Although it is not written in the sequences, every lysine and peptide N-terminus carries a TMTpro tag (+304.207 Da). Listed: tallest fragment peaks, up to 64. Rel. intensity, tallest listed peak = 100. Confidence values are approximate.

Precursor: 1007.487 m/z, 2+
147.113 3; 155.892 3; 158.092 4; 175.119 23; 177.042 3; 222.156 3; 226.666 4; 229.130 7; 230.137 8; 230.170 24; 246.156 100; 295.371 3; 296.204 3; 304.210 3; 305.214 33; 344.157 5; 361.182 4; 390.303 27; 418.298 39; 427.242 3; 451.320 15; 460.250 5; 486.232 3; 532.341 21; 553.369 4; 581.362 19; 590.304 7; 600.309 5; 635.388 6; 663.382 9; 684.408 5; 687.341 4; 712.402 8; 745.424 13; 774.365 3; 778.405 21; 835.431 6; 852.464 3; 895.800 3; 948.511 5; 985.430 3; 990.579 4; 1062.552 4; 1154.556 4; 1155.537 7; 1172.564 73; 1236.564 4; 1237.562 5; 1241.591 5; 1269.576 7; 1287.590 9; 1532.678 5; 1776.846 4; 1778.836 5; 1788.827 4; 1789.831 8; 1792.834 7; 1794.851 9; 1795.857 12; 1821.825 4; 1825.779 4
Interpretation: INMN[+0.9840]GINNSSGM[+15.9949]VDAR
Reliability: very high, 99%
Modifications: deamidation on N4 and oxidation on M12; Chemical formula: C74[13C]7H137N23[15N]2O30S2; Calculated monoisotopic mass: 2012.9580 Da; Backbone bonds with an ion: 11 of 15; From protein: Ubiquitin-conjugating enzyme E2 variant 2 (UBE2V2, Q15819); Taxon: Homo sapiens; Residues the ladder does not order: N8-M12
Ions assigned: 246.156: y2 | 1172.564: y12-CH4SO | 418.298: b1 | 305.214: intact tag | 390.303: a1 | 175.119: y1 | 532.341: b2 | 778.405: b4 | 1287.590: y13-CH4SO | 663.382: b3 | 229.130: y2-NH3 | 835.431: b5 | 635.388: a3 | 1237.562: y12 iso1 | 460.250: y4 | 344.157: y3-NH3 | 600.309: y6-CH4SO | 1532.678: y15-CH4SO | 948.511: b6 | 158.092: y1-NH3 | 1062.552: b7 | 687.341: y7-CH4SO | 1821.825: b15-H2O | 361.182: y3 | 1236.564: y12

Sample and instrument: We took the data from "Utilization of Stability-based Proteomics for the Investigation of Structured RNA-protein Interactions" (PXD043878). Source organism: Homo sapiens. LNCaP nuclear lysates treated with RNA ligands; SPROX, TPP or triple helix pulldown; iFASP digestion, TMT 16-plex labelling, offline C18 cleanup; LC-MS/MS on Orbitrap Exploris 480. Digest: trypsin. Mass spectrometer Orbitrap Exploris 480, fragmentation HCD.